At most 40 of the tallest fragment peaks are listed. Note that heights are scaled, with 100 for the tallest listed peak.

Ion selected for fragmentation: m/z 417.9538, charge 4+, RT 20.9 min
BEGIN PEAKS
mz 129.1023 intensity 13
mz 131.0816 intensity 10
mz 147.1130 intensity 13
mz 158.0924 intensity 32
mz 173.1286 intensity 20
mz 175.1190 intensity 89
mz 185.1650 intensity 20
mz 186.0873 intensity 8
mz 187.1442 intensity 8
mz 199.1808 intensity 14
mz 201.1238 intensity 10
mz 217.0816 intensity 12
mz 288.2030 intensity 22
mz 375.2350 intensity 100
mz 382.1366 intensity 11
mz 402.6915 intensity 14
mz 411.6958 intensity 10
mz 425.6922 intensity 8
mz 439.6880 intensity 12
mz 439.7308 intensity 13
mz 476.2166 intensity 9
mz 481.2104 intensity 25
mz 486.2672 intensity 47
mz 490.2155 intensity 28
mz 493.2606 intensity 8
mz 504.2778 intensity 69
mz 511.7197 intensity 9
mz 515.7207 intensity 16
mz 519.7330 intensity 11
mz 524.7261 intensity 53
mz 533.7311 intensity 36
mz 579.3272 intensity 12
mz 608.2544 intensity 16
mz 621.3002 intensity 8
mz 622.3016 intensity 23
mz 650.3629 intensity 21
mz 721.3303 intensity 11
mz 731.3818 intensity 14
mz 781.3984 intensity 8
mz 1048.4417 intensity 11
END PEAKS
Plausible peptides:
- DEHNRPETSVESLR	confident, 99%
PTMs: none; Molecular formula: C67H109N23O27; Share of listed intensity explained: 66%; Cleavages seen: 8 of 13; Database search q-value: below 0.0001; Protein: Beta-ketothiolase (bktB, Q1D003); Organism: Myxococcus xanthus; Stretches of unproven order: D1-H3, N4-E7
Assigned peaks:
BEGIN PEAKS
mz 129.1023 intensity 13 <unassigned>
mz 131.0816 intensity 10 <unassigned>
mz 147.1130 intensity 13 <unassigned>
mz 158.0924 intensity 32 <y1-NH3>
mz 173.1286 intensity 20 <internal SL-CO>
mz 175.1190 intensity 89 <y1>
mz 185.1650 intensity 20 <unassigned>
mz 186.0873 intensity 8 <unassigned>
mz 187.1442 intensity 8 <unassigned>
mz 199.1808 intensity 14 <unassigned>
mz 201.1238 intensity 10 <internal SL>
mz 217.0816 intensity 12 <a2>
mz 288.2030 intensity 22 <y2>
mz 375.2350 intensity 100 <y3>
mz 382.1366 intensity 11 <b3>
mz 402.6915 intensity 14 <unassigned>
mz 411.6958 intensity 10 <unassigned>
mz 425.6922 intensity 8 <unassigned>
mz 439.6880 intensity 12 <b7++>
mz 439.7308 intensity 13 <unassigned>
mz 476.2166 intensity 9 <unassigned>
mz 481.2104 intensity 25 <b8-H2O++>
mz 486.2672 intensity 47 <y4-H2O>
mz 490.2155 intensity 28 <b8++>
mz 493.2606 intensity 8 <unassigned>
mz 504.2778 intensity 69 <y4>
mz 511.7197 intensity 9 <unassigned>
mz 515.7207 intensity 16 <unassigned>
mz 519.7330 intensity 11 <unassigned>
mz 524.7261 intensity 53 <b9-H2O++>
mz 533.7311 intensity 36 <b9++>
mz 579.3272 intensity 12 <unassigned>
mz 608.2544 intensity 16 <unassigned>
mz 621.3002 intensity 8 <unassigned>
mz 622.3016 intensity 23 <unassigned>
mz 650.3629 intensity 21 <unassigned>
mz 721.3303 intensity 11 <unassigned>
mz 731.3818 intensity 14 <unassigned>
mz 781.3984 intensity 8 <unassigned>
mz 1048.4417 intensity 11 <b9-H2O>
END PEAKS

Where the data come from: The sample material stems from Myxococcus xanthus DK 1622. enzyme=trypsin. The experiment used Q Exactive as its mass spectrometer.